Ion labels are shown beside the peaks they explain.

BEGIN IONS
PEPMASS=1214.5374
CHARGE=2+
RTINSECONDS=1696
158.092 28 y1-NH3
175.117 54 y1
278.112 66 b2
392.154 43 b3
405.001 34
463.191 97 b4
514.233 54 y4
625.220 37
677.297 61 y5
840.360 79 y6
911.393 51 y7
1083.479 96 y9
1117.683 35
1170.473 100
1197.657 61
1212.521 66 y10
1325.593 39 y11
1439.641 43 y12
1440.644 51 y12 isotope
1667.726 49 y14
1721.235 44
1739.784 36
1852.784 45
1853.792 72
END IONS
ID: YNNAINANNNLEATAYYSHDR
Assignment confidence: 99%
Precursor mass error: -9.8 ppm | Explained intensity: 65% | Cleavages seen: 13 of 20 | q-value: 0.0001 | Taxon: Flavobacterium johnsoniae | Observed mass: 2427.060 Da | Stretches of unproven order: Y1-N2, I5-A7, A13-T14, S18-D20

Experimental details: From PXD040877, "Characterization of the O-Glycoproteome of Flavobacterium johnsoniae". The sample was taken from Flavobacterium johnsoniae UW101. Sample conditions: strain: UW101; material: soluble fraction; extract: SDS-PAGE gel bands, trypsin digest. The digest was prepared with trypsin. Source instrument: Orbitrap Fusion Lumos.